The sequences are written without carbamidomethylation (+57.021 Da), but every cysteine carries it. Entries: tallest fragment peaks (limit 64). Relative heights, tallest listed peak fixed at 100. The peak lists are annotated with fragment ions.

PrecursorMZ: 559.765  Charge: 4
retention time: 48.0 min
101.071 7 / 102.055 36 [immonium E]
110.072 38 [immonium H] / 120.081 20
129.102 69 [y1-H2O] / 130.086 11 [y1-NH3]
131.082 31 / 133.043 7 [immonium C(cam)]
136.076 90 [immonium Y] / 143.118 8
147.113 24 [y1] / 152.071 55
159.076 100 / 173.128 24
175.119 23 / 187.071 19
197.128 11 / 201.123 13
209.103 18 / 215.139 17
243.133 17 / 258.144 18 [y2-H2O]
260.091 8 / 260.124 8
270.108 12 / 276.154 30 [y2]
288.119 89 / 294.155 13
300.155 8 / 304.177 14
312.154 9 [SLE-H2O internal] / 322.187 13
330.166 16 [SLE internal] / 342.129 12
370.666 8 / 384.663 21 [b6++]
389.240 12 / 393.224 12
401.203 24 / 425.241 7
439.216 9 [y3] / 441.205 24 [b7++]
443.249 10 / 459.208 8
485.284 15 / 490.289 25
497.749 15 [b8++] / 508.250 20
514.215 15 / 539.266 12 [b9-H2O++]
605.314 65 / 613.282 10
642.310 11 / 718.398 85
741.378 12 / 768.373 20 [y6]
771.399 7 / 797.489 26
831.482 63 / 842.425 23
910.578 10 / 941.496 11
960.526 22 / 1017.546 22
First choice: RAENCHILTCNVSLEYEK
Match confidence: strong, 90%
Modifications: only the fixed ones
Formula: C93H150N28O32S2
Theoretical neutral mass: 2235.0412 Da
Matched intensity: 30%
Bonds covered: 7 of 17
Order not fixed by the main ion series: R1-H6, T9-V12, S13-E15

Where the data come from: The sample was obtained from Arabidopsis thaliana. The protein sample was treated with trypsin for digestion. Instrument: Q Exactive HF-X (fragmentation by HCD).